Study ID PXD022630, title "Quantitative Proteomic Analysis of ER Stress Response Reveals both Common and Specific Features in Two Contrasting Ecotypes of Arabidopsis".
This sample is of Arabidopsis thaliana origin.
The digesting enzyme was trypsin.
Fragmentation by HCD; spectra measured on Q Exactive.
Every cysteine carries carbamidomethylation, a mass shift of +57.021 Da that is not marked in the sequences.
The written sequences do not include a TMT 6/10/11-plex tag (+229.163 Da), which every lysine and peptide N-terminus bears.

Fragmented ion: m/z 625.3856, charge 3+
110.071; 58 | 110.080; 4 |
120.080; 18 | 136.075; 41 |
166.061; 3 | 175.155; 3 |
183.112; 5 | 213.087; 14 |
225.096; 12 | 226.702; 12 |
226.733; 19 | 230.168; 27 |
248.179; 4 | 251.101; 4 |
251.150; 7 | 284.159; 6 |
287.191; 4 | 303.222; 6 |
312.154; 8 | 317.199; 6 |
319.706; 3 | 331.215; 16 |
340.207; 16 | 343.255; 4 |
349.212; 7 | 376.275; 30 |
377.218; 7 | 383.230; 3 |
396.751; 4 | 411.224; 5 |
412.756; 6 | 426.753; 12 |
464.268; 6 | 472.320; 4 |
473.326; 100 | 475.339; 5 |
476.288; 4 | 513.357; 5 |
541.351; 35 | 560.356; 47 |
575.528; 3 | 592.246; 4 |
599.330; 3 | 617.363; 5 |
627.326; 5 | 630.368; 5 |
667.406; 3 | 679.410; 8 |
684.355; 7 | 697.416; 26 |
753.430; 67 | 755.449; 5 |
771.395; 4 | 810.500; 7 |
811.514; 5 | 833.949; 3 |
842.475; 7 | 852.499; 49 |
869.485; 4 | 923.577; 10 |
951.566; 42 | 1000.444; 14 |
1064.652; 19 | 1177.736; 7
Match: TPLPDVVIIHSPK
Confidence in the match: high, 99%
Precursor mass error: -5.0 ppm
Explained intensity: 72%
Protein: Small ribosomal subunit protein uS3y (RPS3B, Q9M339)
Precursor neutral mass: 1873.135 Da
Order taken from the database: P2-L3, P4-D5
Fragment matches:
Imm-H 110.07
internal PD 213.09
internal HS 225.10
tag ion 230.17
internal IH 251.15
a1 303.22
internal PDV 312.15
b1 331.22
y4-H2O 2+ 340.21
y4 2+ 349.21
y1 376.28
y5-H2O 2+ 396.75
internal PDVV 411.22
y2 473.33
a3 513.36
b3 541.35
y3 560.36
y10 2+ 667.41
y4-H2O 679.41
y4 697.42
b5 753.43
y5 810.50
y5 isotope 811.51
b6 852.50
y6 923.58
b7 951.57
b8 1064.65
b9 1177.74